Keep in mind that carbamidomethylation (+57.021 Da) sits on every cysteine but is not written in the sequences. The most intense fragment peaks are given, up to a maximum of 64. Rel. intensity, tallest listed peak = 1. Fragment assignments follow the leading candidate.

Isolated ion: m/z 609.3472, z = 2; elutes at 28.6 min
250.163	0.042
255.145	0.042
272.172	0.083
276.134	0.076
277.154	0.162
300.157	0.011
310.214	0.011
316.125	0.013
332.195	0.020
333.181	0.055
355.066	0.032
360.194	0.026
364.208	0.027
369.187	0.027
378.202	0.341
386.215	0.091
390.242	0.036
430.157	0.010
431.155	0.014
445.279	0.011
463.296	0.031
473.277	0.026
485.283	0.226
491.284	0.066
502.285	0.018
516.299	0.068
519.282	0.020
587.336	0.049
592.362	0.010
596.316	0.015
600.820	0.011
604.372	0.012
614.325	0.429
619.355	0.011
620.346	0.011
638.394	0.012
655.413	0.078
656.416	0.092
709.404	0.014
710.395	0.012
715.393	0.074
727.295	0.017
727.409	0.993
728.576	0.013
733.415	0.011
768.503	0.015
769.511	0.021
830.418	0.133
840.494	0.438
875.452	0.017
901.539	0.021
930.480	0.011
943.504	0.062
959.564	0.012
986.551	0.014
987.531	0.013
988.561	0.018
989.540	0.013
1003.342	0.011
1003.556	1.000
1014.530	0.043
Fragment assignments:
255.145 y2-NH3
272.172 y2
277.154 internal-IY
360.194 b3-H2O
364.208 y6²⁺
369.187 y3-NH3
378.202 b3
386.215 y3
390.242 internal-IYI
473.277 b4-H2O
485.283 y4
491.284 b4
502.285 y8²⁺
519.282 internal-YILE
596.316 y5-H2O
604.372 b5
614.325 y5
709.404 y6-H2O
727.409 y6
733.415 b6
840.494 y7
1003.556 y8
Leading candidate: TIYILEVNPR
Confidence: 99%
Modifications: none | Chemical formula: C56H92N14O16 | Monoisotopic mass: 1216.6816 Da | Mass error: -1.4 ppm | Explained intensity: 78% | Bond coverage: 7 of 9 | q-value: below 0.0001 | Source protein: Carbamoyl phosphate synthase large chain (carB, Q1D6Y8) | Location: 837-846 | Protein's organism: Myxococcus xanthus | Precursor neutral mass: 1216.680 Da | Order not shown by the fragments: T1-I2, P9-R10

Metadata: The origin of the sample is Myxococcus xanthus DK 1622. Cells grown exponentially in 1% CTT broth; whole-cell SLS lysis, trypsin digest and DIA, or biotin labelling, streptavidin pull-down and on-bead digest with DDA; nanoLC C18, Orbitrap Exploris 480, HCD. The sample: strain: DK1622 background; material: cells. The digestion used trypsin. Setup: Orbitrap Exploris 480, HCD.